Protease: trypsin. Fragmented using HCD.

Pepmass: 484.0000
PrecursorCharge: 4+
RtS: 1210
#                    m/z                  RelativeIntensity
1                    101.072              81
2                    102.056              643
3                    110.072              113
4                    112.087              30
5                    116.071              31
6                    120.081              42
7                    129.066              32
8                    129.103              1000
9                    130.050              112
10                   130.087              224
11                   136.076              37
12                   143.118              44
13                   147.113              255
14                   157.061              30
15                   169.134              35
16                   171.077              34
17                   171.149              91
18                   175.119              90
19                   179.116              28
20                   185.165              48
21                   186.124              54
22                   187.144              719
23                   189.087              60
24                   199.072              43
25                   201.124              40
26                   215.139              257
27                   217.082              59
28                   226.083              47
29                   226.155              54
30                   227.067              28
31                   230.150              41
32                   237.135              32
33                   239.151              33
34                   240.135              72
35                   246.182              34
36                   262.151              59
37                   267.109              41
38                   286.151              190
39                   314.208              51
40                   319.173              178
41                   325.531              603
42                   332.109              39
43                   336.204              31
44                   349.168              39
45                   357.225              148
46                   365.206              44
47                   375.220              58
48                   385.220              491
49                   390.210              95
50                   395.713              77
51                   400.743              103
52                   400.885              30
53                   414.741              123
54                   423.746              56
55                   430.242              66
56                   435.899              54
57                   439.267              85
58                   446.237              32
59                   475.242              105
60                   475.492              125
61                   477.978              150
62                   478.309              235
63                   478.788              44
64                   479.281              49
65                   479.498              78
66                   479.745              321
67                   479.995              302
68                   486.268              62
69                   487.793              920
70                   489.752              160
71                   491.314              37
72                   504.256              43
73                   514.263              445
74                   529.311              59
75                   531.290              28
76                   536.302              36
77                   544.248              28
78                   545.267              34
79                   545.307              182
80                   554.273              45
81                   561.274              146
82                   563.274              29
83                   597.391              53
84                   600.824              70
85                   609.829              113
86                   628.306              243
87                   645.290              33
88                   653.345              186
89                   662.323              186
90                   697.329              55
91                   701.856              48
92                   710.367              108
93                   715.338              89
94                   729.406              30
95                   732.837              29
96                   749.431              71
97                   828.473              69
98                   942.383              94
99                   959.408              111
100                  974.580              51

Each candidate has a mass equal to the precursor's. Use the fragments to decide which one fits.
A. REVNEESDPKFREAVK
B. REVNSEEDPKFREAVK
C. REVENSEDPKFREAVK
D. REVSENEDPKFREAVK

The answer is C, REVENSEDPKFREAVK.

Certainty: very high
Annotation: 102.056 [imm. E], 112.087 [imm. R-NH3], 120.081 [imm. F], 129.103 [y1-H2O], 130.087 [y1-NH3], 147.113 [y1], 189.087 [int SE-CO], 199.072 [int SE-H2O], 217.082 [int SE], 226.155 [int PK], 246.182 [y2], 286.151 [b2], 325.531 [y8+++], 332.109 [int SED], 349.168 [b6-H2O++], 357.225 [a3], 375.220 [y6++], 385.220 [b3], 435.899 [y11+++], 439.267 [y7++], 478.788 [y8-H2O++], 479.281 [y8-NH3++], 479.498 [prec-H2O++++], 479.745 [prec-NH3++++], 479.995 [prec-NH3++++ isotope], 486.268 [a4], 487.793 [y8++], 504.256 [int FREA], 514.263 [b4], 536.302 [y9-H2O++], 545.307 [y9++], 563.274 [b14+++], 600.824 [y10-H2O++], 609.829 [y10++], 628.306 [b5], 653.345 [y11++], 697.329 [b6-H2O], 701.856 [y12-NH3++], 710.367 [y12++], 715.338 [b6], 729.406 [int PKFREA], 749.431 [y6], 942.383 [b8-NH3], 959.408 [b8], 974.580 [y8]